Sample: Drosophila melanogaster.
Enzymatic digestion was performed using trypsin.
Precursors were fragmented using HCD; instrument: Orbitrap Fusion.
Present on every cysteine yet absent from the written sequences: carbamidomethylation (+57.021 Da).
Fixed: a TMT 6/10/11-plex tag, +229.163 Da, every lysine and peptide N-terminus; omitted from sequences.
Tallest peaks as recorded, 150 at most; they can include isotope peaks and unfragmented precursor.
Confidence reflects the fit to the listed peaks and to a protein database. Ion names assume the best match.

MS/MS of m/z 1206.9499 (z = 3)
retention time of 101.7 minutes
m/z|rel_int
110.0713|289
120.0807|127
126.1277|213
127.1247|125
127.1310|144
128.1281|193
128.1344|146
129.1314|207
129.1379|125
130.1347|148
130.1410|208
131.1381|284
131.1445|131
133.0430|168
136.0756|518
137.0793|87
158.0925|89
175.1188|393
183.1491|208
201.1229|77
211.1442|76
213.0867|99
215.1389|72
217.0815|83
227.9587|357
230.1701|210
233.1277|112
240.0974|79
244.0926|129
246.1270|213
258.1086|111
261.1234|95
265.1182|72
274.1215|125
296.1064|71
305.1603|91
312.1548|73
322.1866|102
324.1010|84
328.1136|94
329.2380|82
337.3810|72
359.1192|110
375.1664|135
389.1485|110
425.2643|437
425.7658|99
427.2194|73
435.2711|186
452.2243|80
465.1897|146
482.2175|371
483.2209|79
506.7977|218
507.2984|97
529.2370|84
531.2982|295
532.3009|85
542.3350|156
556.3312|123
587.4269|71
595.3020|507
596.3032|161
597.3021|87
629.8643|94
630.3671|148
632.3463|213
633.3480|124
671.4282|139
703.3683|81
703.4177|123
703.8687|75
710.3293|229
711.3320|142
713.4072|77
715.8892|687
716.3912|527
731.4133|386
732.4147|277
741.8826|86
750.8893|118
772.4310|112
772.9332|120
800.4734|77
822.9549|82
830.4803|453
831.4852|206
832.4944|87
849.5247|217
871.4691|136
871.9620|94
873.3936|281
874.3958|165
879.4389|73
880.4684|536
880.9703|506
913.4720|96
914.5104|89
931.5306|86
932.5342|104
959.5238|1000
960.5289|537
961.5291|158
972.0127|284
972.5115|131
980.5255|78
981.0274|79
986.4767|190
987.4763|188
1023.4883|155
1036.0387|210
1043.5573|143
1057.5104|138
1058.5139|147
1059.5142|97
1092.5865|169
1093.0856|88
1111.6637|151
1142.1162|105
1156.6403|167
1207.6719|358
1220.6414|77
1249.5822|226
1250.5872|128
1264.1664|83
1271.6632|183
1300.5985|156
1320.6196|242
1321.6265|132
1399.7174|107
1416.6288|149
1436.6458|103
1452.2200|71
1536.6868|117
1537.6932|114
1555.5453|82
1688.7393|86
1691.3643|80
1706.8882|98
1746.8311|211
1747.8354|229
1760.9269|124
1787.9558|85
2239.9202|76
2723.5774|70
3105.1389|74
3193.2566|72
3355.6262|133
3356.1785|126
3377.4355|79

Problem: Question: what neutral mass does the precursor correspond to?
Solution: The expression (m/z − 1.00728) × 3 evaluates to 3617.828 Da.

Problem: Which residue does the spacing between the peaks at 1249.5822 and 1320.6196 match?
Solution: The difference is 71.0374, which corresponds to alanine (A), residue mass 71.0371.

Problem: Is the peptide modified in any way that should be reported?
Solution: Nope.

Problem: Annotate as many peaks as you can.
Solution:
175.12	y1 +R
435.27	y3 +FI
1023.49	y8
1249.58	y10 +PE
1320.62	y11 +A
1536.69	y13 +TD
1746.83	y15 +PI
587.43	b1 +K
849.52	b3 +FD
425.26	b3^2+
506.80	b4^2+ +Y
1111.66	b5 +V
556.33	b5^2+
629.86	b6^2+ +F
715.89	b8^2+ +GD
772.43	b9^2+ +L
822.95	b10^2+ +T
880.47	b11^2+ +D
158.09	y1-17
871.47	b11-18^2+
427.22	internal TDIP
120.08	Imm-F
136.08	Imm-Y
230.17	cleaved tag
126.13	tag reporter
127.12	tag reporter
127.13	tag reporter
128.13	tag reporter
128.13	tag reporter
129.13	tag reporter
129.14	tag reporter
130.13	tag reporter
130.14	tag reporter
131.14	tag reporter
131.14	tag reporter
137.08	Imm-Y isotope
425.77	b3^2+ isotope
507.30	b4^2+ isotope
716.39	b8^2+ isotope
772.93	b9^2+ isotope
880.97	b11^2+ isotope
1250.59	y10 isotope
1321.63	y11 isotope
1537.69	y13 isotope
1747.84	y15 isotope

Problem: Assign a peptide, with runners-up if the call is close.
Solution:
#1 KFDYVFGDLTDIPITDAPEGETWDFIR	95%

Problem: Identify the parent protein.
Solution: Spermine synthase, isoform D (Sms, X2JGL7), residues 274 to 300; number of other genes with the same peptide: 1.